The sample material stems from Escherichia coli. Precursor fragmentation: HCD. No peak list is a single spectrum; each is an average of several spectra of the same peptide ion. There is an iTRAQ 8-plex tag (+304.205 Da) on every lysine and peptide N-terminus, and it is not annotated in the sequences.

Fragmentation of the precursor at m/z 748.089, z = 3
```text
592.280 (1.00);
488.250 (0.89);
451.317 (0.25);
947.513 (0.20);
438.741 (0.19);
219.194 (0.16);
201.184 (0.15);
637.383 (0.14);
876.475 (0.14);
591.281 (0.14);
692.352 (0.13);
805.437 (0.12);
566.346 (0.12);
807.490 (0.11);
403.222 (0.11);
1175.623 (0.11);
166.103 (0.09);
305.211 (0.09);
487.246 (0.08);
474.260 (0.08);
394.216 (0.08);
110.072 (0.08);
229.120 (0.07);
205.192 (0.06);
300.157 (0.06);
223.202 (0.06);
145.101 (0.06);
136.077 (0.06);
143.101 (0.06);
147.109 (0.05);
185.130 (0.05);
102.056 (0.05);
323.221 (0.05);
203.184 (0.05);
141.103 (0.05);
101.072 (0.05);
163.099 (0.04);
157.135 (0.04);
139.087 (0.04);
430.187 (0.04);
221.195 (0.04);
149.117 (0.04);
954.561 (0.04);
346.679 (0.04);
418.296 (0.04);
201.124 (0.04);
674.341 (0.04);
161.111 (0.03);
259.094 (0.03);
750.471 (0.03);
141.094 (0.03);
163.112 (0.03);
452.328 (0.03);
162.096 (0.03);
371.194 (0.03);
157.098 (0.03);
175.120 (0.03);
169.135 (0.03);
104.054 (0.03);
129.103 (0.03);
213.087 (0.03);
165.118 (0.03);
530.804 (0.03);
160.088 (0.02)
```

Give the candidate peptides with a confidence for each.
GGGDTLAAIDLFGIADK, 99%

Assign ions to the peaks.
300.157 [int(AID)], 305.211 [whole tag], 371.194 [int(AAID)], 451.317 [y1], 452.328 [y1 iso1], 566.346 [y2], 637.383 [y3], 674.341 [b5-H2O], 692.352 [b5], 750.471 [y4], 805.437 [b6], 807.490 [y5], 876.475 [b7], 947.513 [b8], 954.561 [y6], 1175.623 [b10]

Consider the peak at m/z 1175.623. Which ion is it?
m/z 1175.623 is labelled b10, which refers to the first 10 residues (GGGDTLAAID), charge 1+.

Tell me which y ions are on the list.
y1, y2, y3, y4, y5 and y6.

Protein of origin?
Phosphoglycerate kinase (pgk, P0A799), residues 339 to 355.

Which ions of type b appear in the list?
b5, b6, b7, b8 and b10.